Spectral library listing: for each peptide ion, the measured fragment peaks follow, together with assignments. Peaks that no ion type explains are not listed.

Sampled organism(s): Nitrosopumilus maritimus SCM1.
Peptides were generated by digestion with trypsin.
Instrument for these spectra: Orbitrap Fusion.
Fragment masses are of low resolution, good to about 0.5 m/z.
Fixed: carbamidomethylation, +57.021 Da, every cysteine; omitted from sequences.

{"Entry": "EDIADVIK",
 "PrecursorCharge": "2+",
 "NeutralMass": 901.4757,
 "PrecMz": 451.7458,
 "peaks": [[102.11, 12, "a1"], [129.16, 19, "y1-H2O"], [130.13, 20, "y1-NH3"], [147.18, 50, "y1"], [217.14, 11, "a2"], [227.10, 20, "b2-H2O"], [245.15, 13, "b2"], [260.24, 40, "y2"], [329.72, 7, "y6^2"], [340.17, 17, "b3-H2O"], [359.30, 19, "y3"], [411.25, 7, "b4-H2O"], [474.32, 36, "y4"], [475.33, 9, "y4 iso1"], [526.26, 14, "b5-H2O"], [545.37, 100, "y5"], [546.39, 27, "y5 iso1"], [658.39, 26, "y6"], [659.42, 15, "y6 iso1"], [773.50, 8, "y7"]]}
Assignment confidence: confident

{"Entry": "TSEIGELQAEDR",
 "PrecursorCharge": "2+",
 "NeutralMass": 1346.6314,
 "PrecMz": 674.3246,
 "peaks": [[161.09, 7, "a2"], [171.08, 15, "b2-H2O"], [175.13, 7, "y1"], [189.07, 13, "b2"], [300.13, 38, "b3-H2O"], [318.13, 28, "b3"], [403.29, 6, "a4"], [419.22, 4, "y3"], [431.24, 6, "b4"], [488.20, 3, "b5"], [490.26, 17, "y4"], [491.23, 3, "y4 iso1"], [599.23, 3, "b6-H2O"], [600.35, 3, "y5-H2O"], [601.28, 4, "y5-NH3"], [617.29, 3, "b6"], [618.37, 21, "y5"], [619.37, 5, "y5 iso1"], [665.30, 3, "p-H2O^2"], [730.35, 3, "b7"], [731.40, 25, "y6"], [732.46, 7, "y6 iso1"], [860.44, 14, "y7"], [861.51, 8, "y7 iso1"], [899.43, 3, "y8-H2O"], [917.50, 100, "y8"], [1012.59, 3, "y9-H2O"], [1030.60, 32, "y9"], [1031.60, 13, "y9 iso1"], [1159.63, 10, "y10"], [1160.62, 7, "y10 iso1"], [1246.59, 2, "y11"]]}
Assignment confidence: confident

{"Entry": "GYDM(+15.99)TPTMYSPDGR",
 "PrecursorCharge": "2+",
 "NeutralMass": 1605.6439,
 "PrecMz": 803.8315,
 "peaks": [[136.08, 9, "imm(Y)"], [193.13, 6, "a2"], [232.19, 15, "y2"], [336.19, 12, "b3"], [444.28, 16, "y4"], [483.28, 5, "b4"], [531.26, 26, "y5"], [553.82, 4, "y10-H2O^2"], [556.34, 6, "a5"], [566.25, 8, "b5-H2O"], [584.23, 5, "b5"], [694.39, 20, "y6"], [775.42, 8, "y13^2"], [794.94, 14, "p-H2O^2"], [825.43, 7, "y7"], [926.53, 7, "y8"], [1005.52, 5, "y9-H2O"], [1023.53, 100, "y9"], [1024.54, 41, "y9 iso1"], [1124.59, 16, "y10"], [1125.57, 4, "y10 iso1"]]}
Assignment confidence: confident

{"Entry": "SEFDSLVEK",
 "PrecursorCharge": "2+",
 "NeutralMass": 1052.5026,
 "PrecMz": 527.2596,
 "peaks": [[120.10, 29, "imm(F)"], [129.13, 15, "y1-H2O"], [147.09, 12, "y1"], [189.10, 90, "a2"], [217.11, 65, "b2"], [258.17, 16, "y2-H2O"], [276.19, 13, "y2"], [375.28, 20, "y3"], [376.30, 6, "y3 iso1"], [575.34, 32, "y5"], [576.45, 13, "y5 iso1"], [690.43, 37, "y6"], [837.52, 100, "y7"], [838.52, 58, "y7 iso1"]]}
Assignment confidence: confident

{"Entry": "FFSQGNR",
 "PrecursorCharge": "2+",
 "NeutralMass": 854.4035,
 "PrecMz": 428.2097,
 "peaks": [[175.13, 7, "y1"], [267.18, 46, "a2"], [295.23, 7, "b2"], [329.18, 4, "y3-NH3"], [346.23, 14, "y3"], [457.26, 5, "y4-NH3"], [474.30, 10, "y4"], [475.35, 2, "y4 iso1"], [543.32, 3, "y5-H2O"], [544.30, 6, "y5-NH3"], [545.26, 2, "y5-NH3 iso1"], [561.33, 100, "y5"], [562.30, 25, "y5 iso1"], [690.39, 3, "y6-H2O"], [708.41, 24, "y6"], [709.35, 9, "y6 iso1"]]}
Assignment confidence: confident